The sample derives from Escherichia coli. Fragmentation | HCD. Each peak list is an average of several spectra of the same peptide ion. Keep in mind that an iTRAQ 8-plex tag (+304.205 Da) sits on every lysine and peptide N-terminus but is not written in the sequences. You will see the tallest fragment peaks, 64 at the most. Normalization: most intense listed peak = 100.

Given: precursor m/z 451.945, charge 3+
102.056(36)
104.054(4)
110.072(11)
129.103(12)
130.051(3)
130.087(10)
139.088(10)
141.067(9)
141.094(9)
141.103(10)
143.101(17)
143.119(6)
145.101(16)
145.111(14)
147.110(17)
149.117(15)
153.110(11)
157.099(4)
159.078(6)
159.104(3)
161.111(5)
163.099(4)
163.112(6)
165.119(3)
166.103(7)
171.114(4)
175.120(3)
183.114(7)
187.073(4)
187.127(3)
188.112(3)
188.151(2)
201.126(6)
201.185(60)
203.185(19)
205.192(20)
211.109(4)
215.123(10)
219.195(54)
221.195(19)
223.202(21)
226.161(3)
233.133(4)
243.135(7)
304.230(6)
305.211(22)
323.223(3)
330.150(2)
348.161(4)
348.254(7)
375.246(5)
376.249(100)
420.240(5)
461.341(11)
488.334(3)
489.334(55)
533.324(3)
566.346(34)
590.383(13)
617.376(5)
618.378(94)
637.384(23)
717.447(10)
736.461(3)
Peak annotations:
226.161  y1^2
566.346  y2
637.384  y3
376.249  b1
489.334  b2
618.378  b3
717.447  b4
348.254  a1
461.341  a2
590.383  a3
102.056  imm. E
305.211  intact tag
Putative peptide: ALEVADK - secure, 99%
Share of listed intensity explained: 45%
Backbone bonds with an ion: 6 of 6
Organism: Escherichia coli
Order not fixed by the main ion series: none